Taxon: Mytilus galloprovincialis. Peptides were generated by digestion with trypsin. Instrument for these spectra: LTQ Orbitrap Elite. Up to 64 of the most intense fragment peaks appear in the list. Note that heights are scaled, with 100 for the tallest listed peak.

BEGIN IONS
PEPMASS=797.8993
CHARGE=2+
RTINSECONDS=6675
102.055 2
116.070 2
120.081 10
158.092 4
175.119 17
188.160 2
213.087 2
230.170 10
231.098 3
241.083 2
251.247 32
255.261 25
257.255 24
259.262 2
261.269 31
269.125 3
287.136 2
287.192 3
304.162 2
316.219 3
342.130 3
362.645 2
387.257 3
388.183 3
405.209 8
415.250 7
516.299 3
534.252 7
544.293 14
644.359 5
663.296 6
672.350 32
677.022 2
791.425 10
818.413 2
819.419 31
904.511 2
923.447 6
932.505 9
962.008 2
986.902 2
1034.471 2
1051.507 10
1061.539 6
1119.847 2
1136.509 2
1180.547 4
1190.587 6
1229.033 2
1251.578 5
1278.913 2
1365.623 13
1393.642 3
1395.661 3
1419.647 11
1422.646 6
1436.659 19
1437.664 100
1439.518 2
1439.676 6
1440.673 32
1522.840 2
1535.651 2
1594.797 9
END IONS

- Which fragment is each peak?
  175.119 -> y1 +R, 304.162 -> y2 +E, 405.209 -> y3 +T, 534.252 -> y4 +E, 663.296 -> y5 +E, 923.447 -> y7 +FI, 1051.507 -> y8 +Q, 1180.547 -> y9 +E, 1251.578 -> y10 +A, 287.192 -> b1 +[TMT6plex]-G, 415.250 -> b3 +GA, 544.293 -> b4 +E, 672.350 -> b5 +Q, 819.419 -> b6 +F, 932.505 -> b7 +I, 1061.539 -> b8 +E, 1190.587 -> b9 +E, 158.092 -> y1-17, 287.136 -> y2-17, 388.183 -> y3-17, 1034.471 -> y8-17, 316.219 -> a2, 387.257 -> a3, 516.299 -> a4, 644.359 -> a5, 791.425 -> a6, 904.511 -> a7, 1594.797 -> precursor, 102.055 -> immonium E, 120.081 -> immonium F, 230.170 -> tag ion

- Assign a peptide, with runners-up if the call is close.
  [TMT6plex]-GGAEQFIEETER (99%)

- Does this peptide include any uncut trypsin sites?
  No, none.